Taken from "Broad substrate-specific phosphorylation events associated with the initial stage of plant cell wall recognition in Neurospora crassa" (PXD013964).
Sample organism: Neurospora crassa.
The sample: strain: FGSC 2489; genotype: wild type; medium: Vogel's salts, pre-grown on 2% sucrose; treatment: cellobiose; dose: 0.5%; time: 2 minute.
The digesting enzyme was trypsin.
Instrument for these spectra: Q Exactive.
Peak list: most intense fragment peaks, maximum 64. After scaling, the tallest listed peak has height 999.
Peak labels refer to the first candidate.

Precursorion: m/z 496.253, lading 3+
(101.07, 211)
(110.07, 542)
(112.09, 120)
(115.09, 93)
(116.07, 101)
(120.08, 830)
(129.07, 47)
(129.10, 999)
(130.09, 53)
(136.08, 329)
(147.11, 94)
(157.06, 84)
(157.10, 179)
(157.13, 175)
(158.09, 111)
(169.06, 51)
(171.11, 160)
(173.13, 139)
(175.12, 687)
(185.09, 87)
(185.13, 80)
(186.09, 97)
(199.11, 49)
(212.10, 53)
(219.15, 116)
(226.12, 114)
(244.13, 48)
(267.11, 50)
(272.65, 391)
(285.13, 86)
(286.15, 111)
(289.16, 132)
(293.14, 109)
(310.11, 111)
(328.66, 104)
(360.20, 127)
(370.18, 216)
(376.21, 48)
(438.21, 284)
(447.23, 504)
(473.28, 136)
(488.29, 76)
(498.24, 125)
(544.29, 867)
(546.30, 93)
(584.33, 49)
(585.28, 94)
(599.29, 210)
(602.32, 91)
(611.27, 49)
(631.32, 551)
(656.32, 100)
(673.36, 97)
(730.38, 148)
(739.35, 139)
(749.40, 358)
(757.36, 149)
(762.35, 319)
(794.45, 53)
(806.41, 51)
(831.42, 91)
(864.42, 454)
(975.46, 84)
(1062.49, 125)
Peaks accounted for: 175.12 (y1), 360.20 (y3), 447.23 (y4), 544.29 (y5), 272.65 (y5^2), 631.32 (y6), 730.38 (y7), 831.42 (y8), 438.21 (b4), 585.28 (b5), 293.14 (b5^2), 656.32 (b6), 328.66 (b6^2), 757.36 (b7), 158.09 (y1-NH3), 286.15 (y2-NH3), 739.35 (b7-H2O), 370.18 (b7-H2O^2), 157.10 (internal SP-CO), 185.09 (internal SP), 186.09 (internal GQ), 285.13 (internal HF), 310.11 (internal GDH), 101.07 (Q immonium), 110.07 (H immonium), 112.09 (R-NH3 immonium), 120.08 (F immonium)
Best hit: KGDHFATVSPSGQR (99%)
PTMs: none
Elemental formula: C63H99N21O21
Calculated monoisotopic mass: 1485.7324 Da
Backbone bonds with an ion: 9 of 13
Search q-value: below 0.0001
Taxon: Neurospora crassa
Neutral mass: 1485.737 Da
Stretches of unproven order: K1-H4, G12-Q13